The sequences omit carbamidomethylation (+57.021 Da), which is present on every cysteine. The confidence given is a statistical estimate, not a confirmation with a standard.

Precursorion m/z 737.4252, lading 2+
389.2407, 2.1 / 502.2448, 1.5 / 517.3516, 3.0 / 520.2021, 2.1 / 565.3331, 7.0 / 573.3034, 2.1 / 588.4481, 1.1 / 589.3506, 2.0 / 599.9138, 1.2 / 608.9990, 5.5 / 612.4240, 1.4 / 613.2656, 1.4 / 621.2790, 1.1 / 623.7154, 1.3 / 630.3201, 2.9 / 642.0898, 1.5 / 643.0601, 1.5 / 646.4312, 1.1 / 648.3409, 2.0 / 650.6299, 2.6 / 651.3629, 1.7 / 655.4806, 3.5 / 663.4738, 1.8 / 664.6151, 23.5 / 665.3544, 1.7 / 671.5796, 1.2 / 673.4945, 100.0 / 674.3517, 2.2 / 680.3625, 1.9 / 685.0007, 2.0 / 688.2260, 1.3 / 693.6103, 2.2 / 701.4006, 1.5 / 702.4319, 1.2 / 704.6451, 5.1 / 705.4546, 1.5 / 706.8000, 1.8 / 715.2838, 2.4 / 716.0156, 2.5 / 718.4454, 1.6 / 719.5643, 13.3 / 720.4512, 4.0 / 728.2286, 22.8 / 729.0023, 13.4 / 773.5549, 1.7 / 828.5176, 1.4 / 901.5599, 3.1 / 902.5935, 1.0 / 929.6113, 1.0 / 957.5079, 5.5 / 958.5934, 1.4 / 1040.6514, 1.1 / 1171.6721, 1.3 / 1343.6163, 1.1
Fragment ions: 517.35 (y4); 573.30 (b5); 630.32 (b6); 901.56 (y8); 957.51 (b9); 1040.65 (y9-NH3)
Best hit: ESTVRGVVETLRK
ID confidence: probable
Formula: C62H112N20O21
Theoretical neutral mass: 1472.8311 Da
Cleavages seen: 3 of 12
Protein match: ATP synthase subunit alpha (atpA, P37808)
Residues the ladder does not order: E1-R5, V7-E9, T10-K13

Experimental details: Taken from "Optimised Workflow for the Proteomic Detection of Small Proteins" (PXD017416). The sample was obtained from Bacillus subtilis subsp. subtilis str. 168. Recorded for this sample: strain: 168 trp+; material: cells (intracellular proteins); extract: Lys-C digest; method: LTQ Orbitrap Elite, CID. Fragmented using CID.